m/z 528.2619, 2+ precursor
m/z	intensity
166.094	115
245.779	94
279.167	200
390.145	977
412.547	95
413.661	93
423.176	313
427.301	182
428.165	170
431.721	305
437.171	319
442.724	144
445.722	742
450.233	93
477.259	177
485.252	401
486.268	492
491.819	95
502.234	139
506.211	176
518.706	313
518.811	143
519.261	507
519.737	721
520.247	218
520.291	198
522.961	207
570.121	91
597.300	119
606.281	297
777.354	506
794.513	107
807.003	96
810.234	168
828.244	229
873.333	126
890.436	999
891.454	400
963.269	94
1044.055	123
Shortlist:
1. KSQDFGNLF (prob. 99%)
PTMs: none | Elemental formula: C48H70N12O15 | Calculated monoisotopic mass: 1054.5084 Da | Precursor mass error: +0.8 ppm | Cleavages seen: 4 of 8 | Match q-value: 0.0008 | Species: Homo sapiens
Annotated peaks:
- 279.167: y2
- 450.233: y4
- 597.300: y5
- 606.281: b5
- 777.354: b7
- 890.436: b8
- 445.722: b8^2
- 519.261: parent-H2O^2

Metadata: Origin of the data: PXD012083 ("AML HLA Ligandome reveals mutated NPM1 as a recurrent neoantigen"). The biological source of the sample is Homo sapiens. The sample: material: peripheral blood mononuclear cells; clinical group: acute myeloid leukemia; extract: HLA-bound peptides (immunoprecipitation). The peptides went into the measurement without being digested by a protease. Fragmentation was carried out by CID.